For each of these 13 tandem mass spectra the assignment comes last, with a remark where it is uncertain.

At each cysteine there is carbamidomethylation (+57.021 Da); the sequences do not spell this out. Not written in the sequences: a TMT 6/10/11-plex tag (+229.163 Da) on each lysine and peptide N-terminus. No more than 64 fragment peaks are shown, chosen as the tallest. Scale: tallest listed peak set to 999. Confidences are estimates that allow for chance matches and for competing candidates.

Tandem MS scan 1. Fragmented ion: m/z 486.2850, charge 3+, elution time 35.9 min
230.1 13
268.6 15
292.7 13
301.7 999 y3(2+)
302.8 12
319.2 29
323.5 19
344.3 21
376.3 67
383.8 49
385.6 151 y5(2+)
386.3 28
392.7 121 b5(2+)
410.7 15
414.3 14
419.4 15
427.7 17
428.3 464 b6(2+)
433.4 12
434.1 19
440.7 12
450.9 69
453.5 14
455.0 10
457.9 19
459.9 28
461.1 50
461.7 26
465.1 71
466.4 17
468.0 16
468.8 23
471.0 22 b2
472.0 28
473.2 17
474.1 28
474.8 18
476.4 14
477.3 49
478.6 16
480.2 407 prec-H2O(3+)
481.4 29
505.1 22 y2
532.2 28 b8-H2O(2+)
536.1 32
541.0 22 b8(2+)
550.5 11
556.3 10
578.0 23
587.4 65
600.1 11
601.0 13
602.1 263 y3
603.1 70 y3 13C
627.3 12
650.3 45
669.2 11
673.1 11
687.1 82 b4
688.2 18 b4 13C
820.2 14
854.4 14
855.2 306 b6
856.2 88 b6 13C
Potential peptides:
  LQESPAPEK (99%)
Error: -0.5 ppm
Protein match: Nuclear mitotic apparatus protein 1 (Numa1, E9Q7G0)
Residues: 395-403
Taxon: Mus musculus

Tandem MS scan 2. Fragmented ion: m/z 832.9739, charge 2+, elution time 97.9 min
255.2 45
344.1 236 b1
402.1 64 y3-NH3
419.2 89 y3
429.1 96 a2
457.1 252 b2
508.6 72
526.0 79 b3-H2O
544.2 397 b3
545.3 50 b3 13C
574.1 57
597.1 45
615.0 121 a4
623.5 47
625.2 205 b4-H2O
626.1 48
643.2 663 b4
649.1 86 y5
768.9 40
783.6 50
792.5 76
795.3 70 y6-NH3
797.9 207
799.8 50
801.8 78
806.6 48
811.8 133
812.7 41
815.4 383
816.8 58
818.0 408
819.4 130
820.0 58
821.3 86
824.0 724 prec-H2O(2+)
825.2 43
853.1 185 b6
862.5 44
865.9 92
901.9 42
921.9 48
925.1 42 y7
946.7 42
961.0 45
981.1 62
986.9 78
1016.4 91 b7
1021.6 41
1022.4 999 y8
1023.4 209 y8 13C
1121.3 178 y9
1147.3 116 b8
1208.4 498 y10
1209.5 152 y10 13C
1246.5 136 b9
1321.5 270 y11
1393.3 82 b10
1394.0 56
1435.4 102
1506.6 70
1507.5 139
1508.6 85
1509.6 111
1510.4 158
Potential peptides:
  NLSVPLYMVFPR (99%)
Error: +0.6 ppm
Protein match: Vacuolar protein sorting-associated protein 26C (Vps26c, O35075)
Residues: 245-256
Taxon: Mus musculus

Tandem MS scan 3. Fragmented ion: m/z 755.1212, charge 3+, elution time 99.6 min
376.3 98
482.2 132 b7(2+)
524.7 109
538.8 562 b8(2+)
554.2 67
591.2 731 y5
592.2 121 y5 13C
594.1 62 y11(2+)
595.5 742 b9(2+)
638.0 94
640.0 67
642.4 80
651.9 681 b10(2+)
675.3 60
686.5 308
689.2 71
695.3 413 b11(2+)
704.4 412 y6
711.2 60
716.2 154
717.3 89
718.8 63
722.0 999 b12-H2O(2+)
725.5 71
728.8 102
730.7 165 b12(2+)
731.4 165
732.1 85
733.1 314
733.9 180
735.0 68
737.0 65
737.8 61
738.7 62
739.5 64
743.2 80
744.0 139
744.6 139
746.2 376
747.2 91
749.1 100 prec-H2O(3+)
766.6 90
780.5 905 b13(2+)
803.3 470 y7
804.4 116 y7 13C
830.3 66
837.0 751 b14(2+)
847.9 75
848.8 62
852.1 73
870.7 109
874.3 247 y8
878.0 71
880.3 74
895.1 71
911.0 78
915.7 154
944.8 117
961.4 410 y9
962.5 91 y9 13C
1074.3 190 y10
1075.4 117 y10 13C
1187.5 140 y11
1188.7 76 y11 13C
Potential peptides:
  VLGHVNNILISAVLPTAFR (90%)
Error: +0.1 ppm
Protein match: Ganglioside-induced differentiation-associated protein 1 (Gdap1, O88741)
Residues: 292-310
Taxon: Mus musculus

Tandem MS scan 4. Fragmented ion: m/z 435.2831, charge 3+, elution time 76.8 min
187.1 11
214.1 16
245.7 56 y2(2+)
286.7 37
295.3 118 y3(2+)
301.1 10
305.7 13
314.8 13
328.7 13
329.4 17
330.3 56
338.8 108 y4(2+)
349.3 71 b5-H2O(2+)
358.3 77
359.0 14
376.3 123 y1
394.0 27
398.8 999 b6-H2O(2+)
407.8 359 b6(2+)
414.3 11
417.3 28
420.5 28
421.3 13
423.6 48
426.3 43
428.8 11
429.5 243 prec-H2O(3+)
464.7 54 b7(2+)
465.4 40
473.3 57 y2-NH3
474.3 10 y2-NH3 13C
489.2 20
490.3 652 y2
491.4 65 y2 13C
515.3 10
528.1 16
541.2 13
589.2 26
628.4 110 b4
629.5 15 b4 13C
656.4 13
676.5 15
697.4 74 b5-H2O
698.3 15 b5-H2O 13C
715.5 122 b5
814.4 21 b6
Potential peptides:
  LATISVNK (99%)
Error: -0.2 ppm
Protein match: Prenylcysteine oxidase 1-like (Pcyox1l, Q8C7K6)
Residues: 67-74
Taxon: Mus musculus

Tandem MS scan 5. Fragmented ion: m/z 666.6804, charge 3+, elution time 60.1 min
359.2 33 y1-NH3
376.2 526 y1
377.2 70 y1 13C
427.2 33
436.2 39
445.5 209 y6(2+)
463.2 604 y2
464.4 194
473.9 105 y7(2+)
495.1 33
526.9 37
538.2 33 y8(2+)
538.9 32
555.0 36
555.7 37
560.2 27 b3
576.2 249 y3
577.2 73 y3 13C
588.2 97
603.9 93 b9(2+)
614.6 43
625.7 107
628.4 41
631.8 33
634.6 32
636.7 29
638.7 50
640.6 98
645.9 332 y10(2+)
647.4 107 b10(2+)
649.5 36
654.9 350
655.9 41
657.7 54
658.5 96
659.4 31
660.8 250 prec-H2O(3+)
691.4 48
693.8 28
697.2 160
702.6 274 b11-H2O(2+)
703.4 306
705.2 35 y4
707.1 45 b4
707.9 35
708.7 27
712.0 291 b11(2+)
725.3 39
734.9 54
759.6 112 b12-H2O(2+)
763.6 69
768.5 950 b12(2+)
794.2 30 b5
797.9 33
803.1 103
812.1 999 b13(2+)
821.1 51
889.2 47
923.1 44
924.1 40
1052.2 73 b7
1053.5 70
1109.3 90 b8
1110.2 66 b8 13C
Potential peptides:
  MAQFSEEGPSELSK (99%)
Error: +0.6 ppm
Protein match: Membrane-associated phosphatidylinositol transfer protein 2 (Pitpnm2, Q6ZPQ6)
Residues: 257-270
Taxon: Mus musculus

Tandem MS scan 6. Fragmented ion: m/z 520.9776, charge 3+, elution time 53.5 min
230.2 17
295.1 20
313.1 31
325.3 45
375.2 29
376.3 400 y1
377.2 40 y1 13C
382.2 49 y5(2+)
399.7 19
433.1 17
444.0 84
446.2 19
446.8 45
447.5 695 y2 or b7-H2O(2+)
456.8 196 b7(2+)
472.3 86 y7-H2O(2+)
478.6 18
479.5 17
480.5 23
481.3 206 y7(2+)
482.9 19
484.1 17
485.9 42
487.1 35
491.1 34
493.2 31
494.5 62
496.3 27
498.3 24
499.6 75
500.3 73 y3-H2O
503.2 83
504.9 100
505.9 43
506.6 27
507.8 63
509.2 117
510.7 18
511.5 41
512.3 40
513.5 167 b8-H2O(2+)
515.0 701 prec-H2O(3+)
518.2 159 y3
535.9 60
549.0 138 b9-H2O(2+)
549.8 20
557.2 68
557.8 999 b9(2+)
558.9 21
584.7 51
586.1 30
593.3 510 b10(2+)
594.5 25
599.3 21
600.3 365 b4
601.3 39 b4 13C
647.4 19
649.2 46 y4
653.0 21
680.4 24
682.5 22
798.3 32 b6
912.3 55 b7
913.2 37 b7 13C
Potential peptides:
  VSAIPTNMAAK (99%)
Error: -0.1 ppm
Protein match: Zinc finger RNA-binding protein (Zfr, O88532)
Residues: 485-495
Taxon: Mus musculus

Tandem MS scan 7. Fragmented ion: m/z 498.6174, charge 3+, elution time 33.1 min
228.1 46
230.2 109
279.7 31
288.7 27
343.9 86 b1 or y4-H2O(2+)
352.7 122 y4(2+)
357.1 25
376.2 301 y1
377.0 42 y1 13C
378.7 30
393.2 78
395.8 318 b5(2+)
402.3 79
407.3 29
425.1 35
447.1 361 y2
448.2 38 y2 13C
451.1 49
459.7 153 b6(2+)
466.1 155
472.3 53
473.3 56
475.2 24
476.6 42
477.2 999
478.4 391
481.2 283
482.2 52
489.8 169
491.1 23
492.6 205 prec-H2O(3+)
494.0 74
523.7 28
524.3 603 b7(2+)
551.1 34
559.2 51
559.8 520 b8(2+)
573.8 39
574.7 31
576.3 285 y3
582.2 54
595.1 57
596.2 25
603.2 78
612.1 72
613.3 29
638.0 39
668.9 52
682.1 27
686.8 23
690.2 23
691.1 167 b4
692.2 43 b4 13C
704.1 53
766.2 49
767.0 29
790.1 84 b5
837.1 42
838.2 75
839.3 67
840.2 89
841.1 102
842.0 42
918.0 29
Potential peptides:
  NPSYVQEAK (99%)
Error: +0.8 ppm
Protein match: Glycerophosphocholine phosphodiesterase GPCPD1 (Gpcpd1, Q8C0L9)
Residues: 571-579
Taxon: Mus musculus

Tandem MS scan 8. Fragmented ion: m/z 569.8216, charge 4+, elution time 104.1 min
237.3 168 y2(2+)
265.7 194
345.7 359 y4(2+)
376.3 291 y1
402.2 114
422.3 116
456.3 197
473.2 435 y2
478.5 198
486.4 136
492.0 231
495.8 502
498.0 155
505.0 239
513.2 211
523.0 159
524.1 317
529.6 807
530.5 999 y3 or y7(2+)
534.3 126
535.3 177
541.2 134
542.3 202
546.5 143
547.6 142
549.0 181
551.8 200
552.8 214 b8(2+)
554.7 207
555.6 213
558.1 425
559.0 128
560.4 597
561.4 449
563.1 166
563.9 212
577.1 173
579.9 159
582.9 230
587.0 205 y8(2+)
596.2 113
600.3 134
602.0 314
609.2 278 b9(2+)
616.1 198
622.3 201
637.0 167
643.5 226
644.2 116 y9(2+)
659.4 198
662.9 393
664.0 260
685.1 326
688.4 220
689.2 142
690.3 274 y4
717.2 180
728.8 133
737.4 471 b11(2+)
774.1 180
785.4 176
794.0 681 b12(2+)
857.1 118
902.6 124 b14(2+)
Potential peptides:
  LAAMLNFNLQQLCGPK (99%)
Error: -0.6 ppm

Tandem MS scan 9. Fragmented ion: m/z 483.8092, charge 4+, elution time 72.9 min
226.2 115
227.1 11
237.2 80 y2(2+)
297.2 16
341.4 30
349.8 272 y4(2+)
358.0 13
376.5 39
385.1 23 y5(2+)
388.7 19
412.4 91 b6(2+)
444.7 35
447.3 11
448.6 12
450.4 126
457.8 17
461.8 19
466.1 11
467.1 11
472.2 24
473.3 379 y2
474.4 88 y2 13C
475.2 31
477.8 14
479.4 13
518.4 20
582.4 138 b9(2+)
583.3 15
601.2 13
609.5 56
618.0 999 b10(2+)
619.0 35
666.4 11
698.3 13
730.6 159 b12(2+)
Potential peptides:
  GVLRPAVLQAPQPK (99%)
Error: -0.5 ppm
Protein match: Ran-binding protein 3 (Ranbp3, Q9CT10)
Residues: 97-110
Taxon: Mus musculus

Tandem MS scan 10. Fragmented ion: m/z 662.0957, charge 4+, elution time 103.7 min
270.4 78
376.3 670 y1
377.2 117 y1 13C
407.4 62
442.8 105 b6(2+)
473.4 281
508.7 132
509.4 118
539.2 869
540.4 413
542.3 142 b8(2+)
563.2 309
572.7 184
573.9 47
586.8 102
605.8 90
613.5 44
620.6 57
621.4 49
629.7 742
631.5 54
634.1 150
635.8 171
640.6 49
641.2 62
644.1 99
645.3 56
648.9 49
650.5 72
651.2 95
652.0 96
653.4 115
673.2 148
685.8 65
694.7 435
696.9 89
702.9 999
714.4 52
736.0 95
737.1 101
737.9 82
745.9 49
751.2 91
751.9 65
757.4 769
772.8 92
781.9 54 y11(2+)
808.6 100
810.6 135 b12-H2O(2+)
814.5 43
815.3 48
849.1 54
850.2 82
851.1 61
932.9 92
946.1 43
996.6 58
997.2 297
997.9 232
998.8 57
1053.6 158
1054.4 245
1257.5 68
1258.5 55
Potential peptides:
  VEEILAQADYLYESGETEK (60%)
  something unlisted (40%)

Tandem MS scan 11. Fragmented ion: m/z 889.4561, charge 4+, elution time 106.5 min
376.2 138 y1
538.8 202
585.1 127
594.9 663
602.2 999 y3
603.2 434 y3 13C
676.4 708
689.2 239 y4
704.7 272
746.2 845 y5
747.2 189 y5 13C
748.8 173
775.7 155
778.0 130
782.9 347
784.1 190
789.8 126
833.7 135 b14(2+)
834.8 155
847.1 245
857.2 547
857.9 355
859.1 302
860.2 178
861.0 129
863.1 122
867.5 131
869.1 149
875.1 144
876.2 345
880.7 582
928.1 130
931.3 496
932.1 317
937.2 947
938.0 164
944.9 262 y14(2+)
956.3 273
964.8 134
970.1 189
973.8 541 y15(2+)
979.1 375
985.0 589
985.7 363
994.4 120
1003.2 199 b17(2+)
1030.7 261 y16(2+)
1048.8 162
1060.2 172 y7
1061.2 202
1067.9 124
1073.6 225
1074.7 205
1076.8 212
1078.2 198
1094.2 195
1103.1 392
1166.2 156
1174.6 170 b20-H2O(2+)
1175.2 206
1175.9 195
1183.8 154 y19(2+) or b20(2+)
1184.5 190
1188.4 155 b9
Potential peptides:
  VPMNGFAELYGSNGPQLFTIEQWGSPEK (99%)
Error: -0.1 ppm
Protein match: E3 ubiquitin-protein ligase NEDD4-like (Nedd4l, Q8CFI0)
Residues: 937-964
Taxon: Mus musculus

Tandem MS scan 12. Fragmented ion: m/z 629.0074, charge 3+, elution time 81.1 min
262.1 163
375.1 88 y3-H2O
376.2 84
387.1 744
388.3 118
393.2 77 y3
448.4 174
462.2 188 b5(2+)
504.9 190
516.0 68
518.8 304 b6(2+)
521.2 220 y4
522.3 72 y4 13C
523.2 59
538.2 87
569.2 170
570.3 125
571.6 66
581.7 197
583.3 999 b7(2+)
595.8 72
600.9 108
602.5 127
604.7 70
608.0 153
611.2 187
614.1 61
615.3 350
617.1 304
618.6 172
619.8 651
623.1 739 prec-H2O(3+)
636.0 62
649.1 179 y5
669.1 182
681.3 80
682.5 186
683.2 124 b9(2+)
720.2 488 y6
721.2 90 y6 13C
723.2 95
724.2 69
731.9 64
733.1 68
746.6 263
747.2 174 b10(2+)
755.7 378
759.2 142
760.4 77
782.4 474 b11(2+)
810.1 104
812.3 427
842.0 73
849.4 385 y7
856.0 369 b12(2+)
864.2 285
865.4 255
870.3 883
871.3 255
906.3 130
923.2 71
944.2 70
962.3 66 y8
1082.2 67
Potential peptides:
  RWFGFLEAQQAFR (99%)
Error: +0.3 ppm
Protein match: Bifunctional glutamate/proline--tRNA ligase (Eprs1, Q8CGC7)
Residues: 149-161
Taxon: Mus musculus

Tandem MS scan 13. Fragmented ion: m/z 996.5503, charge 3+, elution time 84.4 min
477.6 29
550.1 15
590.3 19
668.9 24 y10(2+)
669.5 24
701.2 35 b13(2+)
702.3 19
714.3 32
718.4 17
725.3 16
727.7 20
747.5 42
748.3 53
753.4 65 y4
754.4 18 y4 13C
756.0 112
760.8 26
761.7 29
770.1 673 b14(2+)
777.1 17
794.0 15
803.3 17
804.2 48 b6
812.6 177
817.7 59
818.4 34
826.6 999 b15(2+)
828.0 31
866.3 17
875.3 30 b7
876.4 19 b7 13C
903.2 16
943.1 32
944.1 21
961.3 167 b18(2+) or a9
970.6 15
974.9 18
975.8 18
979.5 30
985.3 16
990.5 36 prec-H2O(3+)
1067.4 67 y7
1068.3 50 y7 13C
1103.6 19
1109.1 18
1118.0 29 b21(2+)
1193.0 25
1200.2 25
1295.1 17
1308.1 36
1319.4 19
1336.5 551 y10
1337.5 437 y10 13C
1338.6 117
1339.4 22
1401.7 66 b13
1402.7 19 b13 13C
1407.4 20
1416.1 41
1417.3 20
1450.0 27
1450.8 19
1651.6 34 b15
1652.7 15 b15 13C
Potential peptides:
  GLGFSIAGGIGNQHIPGDNSIYITK (99%)
Error: +0.3 ppm
Protein match: Disks large homolog 3 (Dlg3, P70175)
Residues: 253-277
Taxon: Mus musculus

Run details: The sample is from Mus musculus. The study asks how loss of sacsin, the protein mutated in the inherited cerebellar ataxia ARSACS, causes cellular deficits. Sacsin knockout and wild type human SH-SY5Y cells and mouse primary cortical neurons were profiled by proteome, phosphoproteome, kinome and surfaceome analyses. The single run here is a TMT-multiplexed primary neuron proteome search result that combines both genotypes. The enzyme used for digestion was trypsin. Fragmentation mode: CID. Fragment masses are of low resolution, good to about 0.5 m/z.